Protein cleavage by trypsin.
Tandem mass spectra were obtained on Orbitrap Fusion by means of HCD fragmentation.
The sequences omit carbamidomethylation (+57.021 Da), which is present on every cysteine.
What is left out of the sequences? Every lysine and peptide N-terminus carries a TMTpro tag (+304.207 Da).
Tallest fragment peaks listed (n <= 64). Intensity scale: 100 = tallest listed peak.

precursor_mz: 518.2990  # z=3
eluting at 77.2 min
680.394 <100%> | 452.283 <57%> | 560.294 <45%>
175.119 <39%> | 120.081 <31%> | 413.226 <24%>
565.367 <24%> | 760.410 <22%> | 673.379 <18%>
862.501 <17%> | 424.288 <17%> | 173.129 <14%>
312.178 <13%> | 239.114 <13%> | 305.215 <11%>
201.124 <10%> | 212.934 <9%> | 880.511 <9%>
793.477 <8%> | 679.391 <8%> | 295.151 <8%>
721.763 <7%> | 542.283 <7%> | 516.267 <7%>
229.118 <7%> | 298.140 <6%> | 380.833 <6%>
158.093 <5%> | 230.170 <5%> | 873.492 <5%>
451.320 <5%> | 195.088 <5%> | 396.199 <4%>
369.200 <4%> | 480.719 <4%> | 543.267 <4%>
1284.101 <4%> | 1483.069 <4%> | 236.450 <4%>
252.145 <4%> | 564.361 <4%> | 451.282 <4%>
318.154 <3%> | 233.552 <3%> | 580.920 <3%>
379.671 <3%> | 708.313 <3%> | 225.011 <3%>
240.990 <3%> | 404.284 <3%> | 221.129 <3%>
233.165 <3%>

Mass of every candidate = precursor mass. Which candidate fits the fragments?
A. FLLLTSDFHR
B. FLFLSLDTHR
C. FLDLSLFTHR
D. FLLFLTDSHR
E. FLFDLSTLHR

Candidate C. Ion matches (b and y): 4 for A, 5 for B, 12 for C, 4 for D and 4 for E.

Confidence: 0.99
Assigned peaks: 175.119 [y(1)], 312.178 [y(2)], 413.226 [y(3)], 560.294 [y(4)], 673.379 [y(5)], 760.410 [y(6)], 873.492 [y(7)], 452.283 [b(1)], 565.367 [b(2)], 680.394 [b(3)], 793.477 [b(4)], 880.511 [b(5)], 158.093 [y(1)-NH3], 295.151 [y(2)-NH3], 396.199 [y(3)-NH3], 542.283 [y(4)-H2O], 543.267 [y(4)-NH3], 862.501 [b(5)-H2O], 424.288 [a(1)], 173.129 [int(LS-CO)], 201.124 [int(LS)], 229.118 [int(LD)], 239.114 [int(TH)], 120.081 [imm. F], 305.215 [whole tag]